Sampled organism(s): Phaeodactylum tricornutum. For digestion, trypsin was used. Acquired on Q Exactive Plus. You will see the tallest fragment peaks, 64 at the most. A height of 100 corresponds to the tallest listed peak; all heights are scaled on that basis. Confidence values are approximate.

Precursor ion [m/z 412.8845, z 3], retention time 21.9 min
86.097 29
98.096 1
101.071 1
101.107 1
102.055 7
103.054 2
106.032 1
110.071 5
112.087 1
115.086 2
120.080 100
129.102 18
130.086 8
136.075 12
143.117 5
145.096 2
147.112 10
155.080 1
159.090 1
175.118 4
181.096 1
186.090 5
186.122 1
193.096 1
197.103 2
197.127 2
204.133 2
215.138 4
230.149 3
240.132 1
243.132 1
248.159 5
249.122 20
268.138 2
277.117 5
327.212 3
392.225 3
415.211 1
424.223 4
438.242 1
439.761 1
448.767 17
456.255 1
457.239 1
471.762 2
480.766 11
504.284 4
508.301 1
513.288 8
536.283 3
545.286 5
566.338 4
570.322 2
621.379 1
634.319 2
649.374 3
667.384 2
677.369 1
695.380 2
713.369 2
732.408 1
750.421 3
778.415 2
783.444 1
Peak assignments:
147.112 → y1+ +K
248.159 → y2+ +T
634.319 → y6+
424.223 → y8++ +GR
480.766 → y9++ +L
545.286 → y10++ +E
277.117 → b2+ +FE
129.102 → y1-H2O+
130.086 → y1-NH3+
230.149 → y2-H2O+
570.322 → y6-CH4SO+
783.444 → y8-CH4SO+
392.225 → y8-CH4SO++
448.767 → y9-CH4SO++
471.762 → y9-H2O++
513.288 → y10-CH4SO++
536.283 → y10-H2O++
249.122 → a2+
215.138 → EL-CO internal
240.132 → PAA internal
243.132 → EL internal
327.212 → LGR internal
456.255 → ELGR internal
86.097 → immonium L/I
101.107 → immonium K
102.055 → immonium E
112.087 → immonium R-NH3
120.080 → immonium F
Candidate peptides:
* FELGRPAAM(+15.99)TK (0.99)
Molecular formula: C54H89N15O16S | Monoisotopic mass: 1235.6332 Da | Share of listed intensity explained: 77% | Bonds covered: 6 of 10 | Source protein: 40S ribosomal protein S8 (PTTT1_LOCUS1845, A0A8J9SD94) | Position in protein: 27-37 | Organism: Phaeodactylum tricornutum